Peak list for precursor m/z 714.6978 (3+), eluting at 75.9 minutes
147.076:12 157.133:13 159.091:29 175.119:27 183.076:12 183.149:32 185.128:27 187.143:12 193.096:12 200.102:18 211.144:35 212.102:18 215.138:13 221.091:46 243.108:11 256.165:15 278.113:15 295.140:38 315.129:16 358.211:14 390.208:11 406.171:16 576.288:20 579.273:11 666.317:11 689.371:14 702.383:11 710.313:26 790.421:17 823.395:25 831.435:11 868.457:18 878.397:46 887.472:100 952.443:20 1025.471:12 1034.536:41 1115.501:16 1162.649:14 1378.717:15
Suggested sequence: YGGQPLFSEKFPTLWSGAR isolated at M+1 (prob. 0.90)
Modifications: none; Molecular formula: C101H145N25O27; Theoretical neutral mass: 2140.0742 Da; Matched intensity: 58%; Backbone bonds with an ion: 11 of 18; Organism: Homo sapiens; Observed mass: 2141.072 Da (M+1 peak); Order taken from the database: Y1-G2, P5-F7, S8-K10, S16-A18
Fragment ions: {"Imm-W": 159.091, "y(1)": 175.119, "internal PL-CO": 183.149, "internal TL-CO": 187.143, "a(2)": 193.096, "internal PL": 211.144, "internal TL": 215.138, "b(2)": 221.091, "internal GGQ": 243.108, "b(3)": 278.113, "internal PLF": 358.211, "y(4)": 390.208, "b(4)": 406.171, "y(5)": 576.288, "y(6)": 689.371, "internal PLFSEK": 702.383, "y(7)": 790.421, "y(15)^2+": 868.457, "y(8)": 887.472, "y(9)": 1034.536, "y(12)": 1378.717}

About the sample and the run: Source species: Homo sapiens. Sample details: clinical group: rheumatoid arthritis; material: CD8+ T cells; treatment: tocilizumab; time: 4 months; method: LC-MS/MS Q Exactive. Proteins were subjected to digestion with trypsin. The method of fragmentation was HCD.